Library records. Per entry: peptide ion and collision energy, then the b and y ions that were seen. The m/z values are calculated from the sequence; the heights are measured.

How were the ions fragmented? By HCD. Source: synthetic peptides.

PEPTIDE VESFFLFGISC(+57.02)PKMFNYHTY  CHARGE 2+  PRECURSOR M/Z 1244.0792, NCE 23
229.118 (rel. 14) [b2]  420.188 (rel. 60) [y3]  583.251 (rel. 13) [y4]  610.287 (rel. 24) [b5]
697.294 (rel. 25) [y5]  723.371 (rel. 29) [b6]  844.362 (rel. 28) [y6]  870.440 (rel. 44) [b7]
882.897 (rel. 20) [y14++]  927.461 (rel. 22) [b8]  975.403 (rel. 14) [y7]  1012.974 (rel. 17) [y16++]
1040.545 (rel. 29) [b9]  1086.508 (rel. 22) [y17++]  1103.018 (rel. 57) [b18++]  1130.024 (rel. 25) [y18++]
1153.542 (rel. 94) [b19++]  1200.551 (rel. 62) [y9]  1360.581 (rel. 27) [y10]  1447.613 (rel. 100) [y11]
1617.719 (rel. 58) [y13]  1643.796 (rel. 15) [b14]  1764.787 (rel. 57) [y14]  1904.907 (rel. 16) [b16]

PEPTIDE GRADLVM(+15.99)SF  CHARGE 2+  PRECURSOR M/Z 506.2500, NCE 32
166.086 (rel. 40) [y1]  214.130 (rel. 1) [b2]  253.118 (rel. 42) [y2]  306.677 (rel. 4) [b6++]
380.195 (rel. 5) [b7++]  400.154 (rel. 5) [y3]  400.194 (rel. 19) [b4]  423.711 (rel. 2) [b8++]
513.278 (rel. 41) [b5]  612.346 (rel. 100) [b6]  759.382 (rel. 42) [b7]  846.414 (rel. 10) [b8]

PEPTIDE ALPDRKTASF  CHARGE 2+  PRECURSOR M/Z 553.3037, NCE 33
166.086 (rel. 8) [y1]  185.128 (rel. 12) [b2]  253.118 (rel. 9) [y2]  324.155 (rel. 1) [y3]
355.203 (rel. 4) [y6++]  391.730 (rel. 1) [b7++]  427.248 (rel. 1) [b8++]  461.243 (rel. 100) [y8++]
470.764 (rel. 1) [b9++]  517.785 (rel. 9) [y9++]  553.298 (rel. 45) [y5]  553.309 (rel. 45) [b5]
681.404 (rel. 3) [b6]  709.399 (rel. 5) [y6]  782.452 (rel. 3) [b7]  824.426 (rel. 5) [y7]
853.489 (rel. 3) [b8]  921.479 (rel. 85) [y8]

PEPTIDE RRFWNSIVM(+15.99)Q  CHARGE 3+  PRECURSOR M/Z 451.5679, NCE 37
147.076 (rel. 24) [y1]  157.108 (rel. 1) [b2++]  294.112 (rel. 6) [y2]  313.210 (rel. 1) [b2]
323.682 (rel. 1) [b4++]  380.704 (rel. 13) [b5++]  424.220 (rel. 100) [b6++]  480.762 (rel. 82) [b7++]
530.296 (rel. 45) [b8++]  603.814 (rel. 2) [b9++]  760.400 (rel. 2) [b5]  847.432 (rel. 4) [b6]
960.516 (rel. 9) [b7]  1059.585 (rel. 1) [b8]

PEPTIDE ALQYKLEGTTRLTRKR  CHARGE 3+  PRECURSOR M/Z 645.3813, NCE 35
175.119 (rel. 52) [y1]  185.128 (rel. 32) [b2]  303.214 (rel. 13) [y2]  313.187 (rel. 36) [b3]
476.250 (rel. 5) [b4]  544.836 (rel. 31) [y9++]  609.357 (rel. 32) [y10++]  665.899 (rel. 75) [y11++]
673.447 (rel. 6) [y5]  729.947 (rel. 73) [y12++]  811.478 (rel. 100) [y13++]  846.472 (rel. 6) [b7]
875.508 (rel. 52) [y14++]

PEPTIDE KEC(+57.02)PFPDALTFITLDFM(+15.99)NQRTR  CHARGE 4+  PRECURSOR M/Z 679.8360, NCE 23
175.119 (rel. 3) [y1]  418.175 (rel. 7) [b3]  433.215 (rel. 2) [y10+++]  437.692 (rel. 2) [b7++]
470.910 (rel. 2) [y11+++]  473.210 (rel. 15) [b8++]  484.740 (rel. 7) [y7++]  515.228 (rel. 4) [b4]
519.933 (rel. 6) [y12+++]  529.752 (rel. 13) [b9++]  542.254 (rel. 12) [y8++]  553.615 (rel. 10) [y13+++]
580.276 (rel. 26) [b10++]  591.310 (rel. 2) [y14+++]  598.796 (rel. 26) [y9++]  649.320 (rel. 100) [y10++]
653.810 (rel. 9) [b11++]  662.297 (rel. 25) [b5]  674.369 (rel. 8) [y5]  685.682 (rel. 19) [y17+++]
705.862 (rel. 93) [y11++]  710.352 (rel. 8) [b12++]  760.876 (rel. 4) [b13++]  779.396 (rel. 87) [y12++]
829.920 (rel. 92) [y13++]  874.376 (rel. 9) [b7]  886.462 (rel. 16) [y14++]  921.980 (rel. 6) [y15++]
945.413 (rel. 29) [b8]  979.494 (rel. 4) [y16++]  1028.020 (rel. 10) [y17++]  1058.498 (rel. 12) [b9]
1159.545 (rel. 6) [b10]

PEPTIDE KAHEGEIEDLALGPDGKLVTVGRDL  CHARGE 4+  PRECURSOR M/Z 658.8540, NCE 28
132.102 (rel. 18) [y1]  326.656 (rel. 2) [b6++]  383.198 (rel. 7) [b7++]  423.910 (rel. 8) [y12+++]
442.917 (rel. 2) [y13+++]  447.719 (rel. 6) [b8++]  455.233 (rel. 4) [b13+++]  460.251 (rel. 10) [y4]
480.612 (rel. 2) [y14+++]  505.233 (rel. 32) [b9++]  529.322 (rel. 5) [y10++]  559.320 (rel. 5) [y5]
561.775 (rel. 31) [b10++]  586.835 (rel. 2) [y11++]  597.293 (rel. 43) [b11++]  635.362 (rel. 35) [y12++]
652.305 (rel. 7) [b6]  653.836 (rel. 12) [b12++]  658.349 (rel. 100) [b19+++]  660.367 (rel. 19) [y6]
663.872 (rel. 85) [y13++]  682.346 (rel. 9) [b13++]  720.414 (rel. 47) [y14++]  755.933 (rel. 33) [y15++]
759.436 (rel. 10) [y7]  765.389 (rel. 6) [b7]  812.475 (rel. 5) [y16++]  816.897 (rel. 2) [b16++]
834.438 (rel. 4) [b24+++]  869.989 (rel. 6) [y17++]  872.520 (rel. 7) [y8]  880.944 (rel. 5) [b17++]
894.432 (rel. 3) [b8]  937.486 (rel. 5) [b18++]  1009.458 (rel. 9) [b9]  1122.543 (rel. 3) [b10]
1193.580 (rel. 7) [b11]

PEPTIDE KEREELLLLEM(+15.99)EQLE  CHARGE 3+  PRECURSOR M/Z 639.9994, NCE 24
148.060 (rel. 70) [y1]  261.145 (rel. 57) [y2]  449.753 (rel. 9) [b7++]  506.295 (rel. 10) [b8++]
562.837 (rel. 12) [b9++]  627.359 (rel. 11) [b10++]  700.876 (rel. 14) [b11++]  765.398 (rel. 19) [b12++]
829.427 (rel. 47) [b13++]  830.927 (rel. 100) [y13++]  885.969 (rel. 15) [b14++]  898.499 (rel. 3) [b7]
1011.583 (rel. 2) [b8]  1020.492 (rel. 3) [y8]

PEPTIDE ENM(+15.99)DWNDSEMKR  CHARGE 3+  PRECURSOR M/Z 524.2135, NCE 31
175.119 (rel. 41) [y1]  217.631 (rel. 18) [y3++]  244.093 (rel. 11) [b2]  282.152 (rel. 4) [y4++]
303.214 (rel. 20) [y2]  325.668 (rel. 80) [y5++]  383.182 (rel. 27) [y6++]  391.128 (rel. 2) [b3]
434.254 (rel. 57) [y3]  440.203 (rel. 100) [y7++]  506.155 (rel. 2) [b4]  533.243 (rel. 74) [y8++]
563.297 (rel. 44) [y4]  590.756 (rel. 70) [y9++]  650.329 (rel. 56) [y5]  664.274 (rel. 29) [y10++]
721.295 (rel. 4) [y11++]  765.356 (rel. 35) [y6]  879.399 (rel. 38) [y7]  1065.478 (rel. 5) [y8]
1180.505 (rel. 4) [y9]

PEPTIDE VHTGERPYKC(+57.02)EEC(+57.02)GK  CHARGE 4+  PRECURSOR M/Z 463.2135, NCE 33
147.113 (rel. 13) [y1]  204.134 (rel. 18) [y2]  237.135 (rel. 77) [b2]  338.182 (rel. 6) [b3]
364.165 (rel. 39) [y3]  391.644 (rel. 12) [y6++]  455.691 (rel. 6) [y7++]  493.208 (rel. 27) [y4]
504.891 (rel. 18) [y12+++]  524.246 (rel. 3) [b5]  534.783 (rel. 4) [b9++]  538.573 (rel. 100) [y13+++]
568.580 (rel. 6) [b14+++]  584.259 (rel. 48) [y14+++]  585.750 (rel. 11) [y9++]  622.250 (rel. 32) [y5]
663.800 (rel. 6) [y10++]  728.321 (rel. 6) [y11++]  756.832 (rel. 46) [y12++]  782.281 (rel. 33) [y6]
807.356 (rel. 32) [y13++]

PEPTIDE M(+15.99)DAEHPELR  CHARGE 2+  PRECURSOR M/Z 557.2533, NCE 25
175.119 (rel. 8) [y1]  263.070 (rel. 21) [b2]  288.203 (rel. 38) [y2]  326.182 (rel. 8) [y5++]
334.107 (rel. 20) [b3]  390.704 (rel. 2) [y6++]  417.246 (rel. 3) [y3]  426.222 (rel. 32) [y7++]
463.149 (rel. 20) [b4]  470.197 (rel. 1) [b8++]  483.736 (rel. 5) [y8++]  514.298 (rel. 100) [y4]
600.208 (rel. 51) [b5]  651.357 (rel. 45) [y5]  697.261 (rel. 1) [b6]  780.400 (rel. 21) [y6]
826.304 (rel. 21) [b7]  851.437 (rel. 13) [y7]  939.388 (rel. 5) [b8]  966.464 (rel. 5) [y8]